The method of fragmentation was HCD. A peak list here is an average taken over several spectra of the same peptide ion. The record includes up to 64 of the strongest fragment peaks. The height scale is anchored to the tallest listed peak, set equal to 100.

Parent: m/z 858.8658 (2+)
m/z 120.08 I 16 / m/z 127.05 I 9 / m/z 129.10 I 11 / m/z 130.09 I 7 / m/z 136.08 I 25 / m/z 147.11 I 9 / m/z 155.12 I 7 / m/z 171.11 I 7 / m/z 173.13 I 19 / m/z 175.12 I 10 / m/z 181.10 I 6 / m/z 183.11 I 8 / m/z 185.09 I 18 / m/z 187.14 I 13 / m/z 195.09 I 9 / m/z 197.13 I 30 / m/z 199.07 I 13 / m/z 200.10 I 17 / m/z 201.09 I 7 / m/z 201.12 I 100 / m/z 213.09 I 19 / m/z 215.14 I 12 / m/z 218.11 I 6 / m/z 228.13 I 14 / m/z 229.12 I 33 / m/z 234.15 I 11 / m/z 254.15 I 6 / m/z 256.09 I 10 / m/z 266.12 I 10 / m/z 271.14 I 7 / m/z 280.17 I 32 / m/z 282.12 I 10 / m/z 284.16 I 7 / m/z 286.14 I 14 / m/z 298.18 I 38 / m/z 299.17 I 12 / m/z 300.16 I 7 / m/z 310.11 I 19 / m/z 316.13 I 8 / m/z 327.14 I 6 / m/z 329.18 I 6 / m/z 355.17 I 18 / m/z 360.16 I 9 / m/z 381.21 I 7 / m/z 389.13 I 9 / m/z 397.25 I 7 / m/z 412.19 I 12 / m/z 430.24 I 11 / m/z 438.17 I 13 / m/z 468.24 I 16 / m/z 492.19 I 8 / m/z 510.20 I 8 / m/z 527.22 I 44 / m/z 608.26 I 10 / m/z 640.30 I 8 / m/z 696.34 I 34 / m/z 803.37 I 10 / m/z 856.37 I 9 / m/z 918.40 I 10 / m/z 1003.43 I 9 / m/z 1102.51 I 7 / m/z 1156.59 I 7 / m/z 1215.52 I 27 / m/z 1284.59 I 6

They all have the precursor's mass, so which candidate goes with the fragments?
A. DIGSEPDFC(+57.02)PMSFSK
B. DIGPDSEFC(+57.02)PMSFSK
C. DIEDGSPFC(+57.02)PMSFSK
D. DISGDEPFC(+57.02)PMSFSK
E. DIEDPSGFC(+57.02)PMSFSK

The answer is DIGSEPDFC(+57.02)PMSFSK, option A. Matched b and y ions per candidate: 11 for A, 9 for B, 8 for C, 8 for D and 8 for E.

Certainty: 0.99
Ions assigned:
- 201.12: a2
- 696.34: y6
- 229.12: b2
- 1215.52: y10
- 120.08: Imm-F
- 468.24: y4
- 286.14: b3
- 234.15: y2
- 129.10: y1-H2O
- 608.26: y10(2+)
- 147.11: y1
- 1003.43: y8
- 389.13: internal C(+57.02)PM
- 360.16: internal PDF
- 856.37: y7
- 316.13: internal PMS
- 130.09: y1-NH3
- 381.21: y3